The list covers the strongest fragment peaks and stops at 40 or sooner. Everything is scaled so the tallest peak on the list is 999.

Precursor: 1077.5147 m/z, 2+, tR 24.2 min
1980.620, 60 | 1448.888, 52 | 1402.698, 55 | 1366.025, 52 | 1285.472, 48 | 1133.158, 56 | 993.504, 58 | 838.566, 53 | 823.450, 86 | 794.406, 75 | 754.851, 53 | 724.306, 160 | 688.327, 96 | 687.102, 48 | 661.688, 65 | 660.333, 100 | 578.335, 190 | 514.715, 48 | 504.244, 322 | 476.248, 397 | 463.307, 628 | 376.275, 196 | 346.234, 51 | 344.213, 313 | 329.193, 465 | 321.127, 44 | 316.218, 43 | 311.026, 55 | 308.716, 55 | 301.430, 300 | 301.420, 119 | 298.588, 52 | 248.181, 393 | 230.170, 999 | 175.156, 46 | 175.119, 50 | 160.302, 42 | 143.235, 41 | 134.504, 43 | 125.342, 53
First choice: (tmt)-NC(cam)PSPM(ox)QTGAATDDSK(tmt)
Estimated probability: 0.99
Lower-ranked matches: n/a
Precursor mass error: +0.6 ppm; Bond coverage: 8 of 15; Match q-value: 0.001; Protein match: ELAV-like protein 4 (Elavl4, Q61701); Taxon: Mus musculus; Order not shown by the fragments: P3-S4, P5-T8, G9-A11, T12-D13
Interpreted peaks: y1 at 376.275, y2 at 463.307, y3 at 578.335, y5 at 794.406, y8 at 993.504, b1 at 344.213, b2 at 504.244, b4 at 688.327, y12-CH4SO at 1402.698, a1 at 316.218, a2 at 476.248, a4 at 660.333, intact tag at 230.170

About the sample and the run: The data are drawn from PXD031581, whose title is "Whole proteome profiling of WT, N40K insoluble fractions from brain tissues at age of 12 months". This sample is of Mus musculus origin. Experimental condition: run type: fraction series; material: hippocampus; time: 12 months of age; extract: RIPA-insoluble fraction (8 M urea, 2% SDS); tmt mix: wild type and N40K transgenic; fraction: 29. Proteins were proteolysed with trypsin. Fragment spectra were generated by HCD and measured on Q Exactive HF.